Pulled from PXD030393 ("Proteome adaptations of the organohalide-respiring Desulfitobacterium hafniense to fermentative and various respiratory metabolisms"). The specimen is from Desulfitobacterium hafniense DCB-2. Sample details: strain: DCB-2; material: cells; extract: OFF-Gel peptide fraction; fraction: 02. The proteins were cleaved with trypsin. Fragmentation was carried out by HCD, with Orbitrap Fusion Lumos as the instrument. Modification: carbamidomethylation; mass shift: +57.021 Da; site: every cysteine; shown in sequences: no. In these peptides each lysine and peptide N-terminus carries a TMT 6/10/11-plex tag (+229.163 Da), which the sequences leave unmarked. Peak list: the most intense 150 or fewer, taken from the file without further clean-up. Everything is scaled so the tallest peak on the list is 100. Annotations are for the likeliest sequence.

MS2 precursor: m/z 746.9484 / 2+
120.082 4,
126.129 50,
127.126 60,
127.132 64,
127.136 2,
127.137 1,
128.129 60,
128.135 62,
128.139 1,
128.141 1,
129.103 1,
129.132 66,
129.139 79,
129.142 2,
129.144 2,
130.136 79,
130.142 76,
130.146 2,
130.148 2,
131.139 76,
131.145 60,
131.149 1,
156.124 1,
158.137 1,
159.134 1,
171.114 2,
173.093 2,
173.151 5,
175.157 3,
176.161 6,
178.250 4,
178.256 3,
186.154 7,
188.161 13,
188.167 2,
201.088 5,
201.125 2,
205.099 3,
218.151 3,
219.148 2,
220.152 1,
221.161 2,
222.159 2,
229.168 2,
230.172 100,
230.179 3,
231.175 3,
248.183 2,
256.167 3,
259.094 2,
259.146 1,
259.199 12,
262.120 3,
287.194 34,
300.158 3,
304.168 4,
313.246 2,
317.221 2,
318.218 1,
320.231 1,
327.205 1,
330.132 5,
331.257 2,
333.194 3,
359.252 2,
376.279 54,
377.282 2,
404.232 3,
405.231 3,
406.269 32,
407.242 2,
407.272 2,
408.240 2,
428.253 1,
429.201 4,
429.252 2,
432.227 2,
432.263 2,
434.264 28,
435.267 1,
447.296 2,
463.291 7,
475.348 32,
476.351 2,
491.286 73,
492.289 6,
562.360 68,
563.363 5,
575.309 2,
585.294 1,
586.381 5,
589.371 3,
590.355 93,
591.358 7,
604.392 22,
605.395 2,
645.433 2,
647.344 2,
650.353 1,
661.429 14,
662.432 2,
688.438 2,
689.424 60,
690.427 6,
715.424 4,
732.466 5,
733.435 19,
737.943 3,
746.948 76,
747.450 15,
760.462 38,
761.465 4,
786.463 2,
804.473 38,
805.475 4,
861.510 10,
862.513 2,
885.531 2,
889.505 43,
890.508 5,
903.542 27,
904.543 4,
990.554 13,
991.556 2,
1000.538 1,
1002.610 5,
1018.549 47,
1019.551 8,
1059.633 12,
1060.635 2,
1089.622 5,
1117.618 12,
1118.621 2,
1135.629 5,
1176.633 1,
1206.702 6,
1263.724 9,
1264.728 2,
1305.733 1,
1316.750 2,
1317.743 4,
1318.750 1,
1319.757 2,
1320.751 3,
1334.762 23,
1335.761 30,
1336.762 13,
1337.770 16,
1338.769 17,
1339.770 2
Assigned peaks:
imm. F	120.082
tag reporter	126.129
tag reporter	127.126
tag reporter	127.132
tag reporter	127.136
tag reporter	127.137
tag reporter	128.129
tag reporter	128.135
tag reporter	128.139
tag reporter	128.141
tag reporter	129.132
tag reporter	129.139
tag reporter	129.142
tag reporter	129.144
tag reporter	130.136
tag reporter	130.142
tag reporter	130.146
tag reporter	130.148
tag reporter	131.139
tag reporter	131.145
tag reporter	131.149
int VA	171.114
int AE-CO	173.093
int AE	201.088
int FG	205.099
whole tag	230.172
whole tag isotope	231.175
int GVV	256.167
int EE	259.094
a1+	259.199
b1+	287.194
int VAE	300.158
int FGV	304.168
int GVVA	327.205
int AEE	330.132
y1-NH3+	359.252
y1+	376.279
y1+ isotope	377.282
a2+	406.269
a2+ isotope	407.272
int VAEE	429.201
b2+	434.264
b2+ isotope	435.267
a3+	463.291
y2+	475.348
y2+ isotope	476.351
b3+	491.286
b3+ isotope	492.289
a4+	562.360
a4+ isotope	563.363
y3-H2O+	586.381
b4+	590.355
b4+ isotope	591.358
y3+	604.392
y3+ isotope	605.395
a5+	661.429
a5+ isotope	662.432
b5+	689.424
b5+ isotope	690.427
y4-H2O+	715.424
a6+	732.466
y4+	733.435
parent-H2O++	737.943
parent++	746.948
parent++ isotope	747.450
b6+	760.462
b6+ isotope	761.465
y5-H2O+	786.463
y5+	804.473
y5+ isotope	805.475
a7+	861.510
a7+ isotope	862.513
y6-H2O+	885.531
b7+	889.505
b7+ isotope	890.508
y6+	903.542
y6+ isotope	904.543
a8+	990.554
a8+ isotope	991.556
b8-H2O+	1000.538
y7+	1002.610
b8+	1018.549
b8+ isotope	1019.551
y8+	1059.633
y8+ isotope	1060.635
a9+	1089.622
b9+	1117.618
b9+ isotope	1118.621
y9+	1206.702
Likeliest peptide: GFGVVAEEVK
Chance of being right: 0.99
Mods: only the fixed ones
Molecular formula: C63[13C]8H115N13[15N]2O19
Monoisotopic mass: 1491.8703 Da
Precursor error: +8.0 ppm
Share of listed intensity explained: 88%
Cleavages seen: 9 of 9
From protein: Methyl-accepting chemotaxis sensory transducer (Dhaf_4393, B8FVJ6)
Protein positions: 302-311
Taxon: Desulfitobacterium hafniense
Neutral mass: 1491.882 Da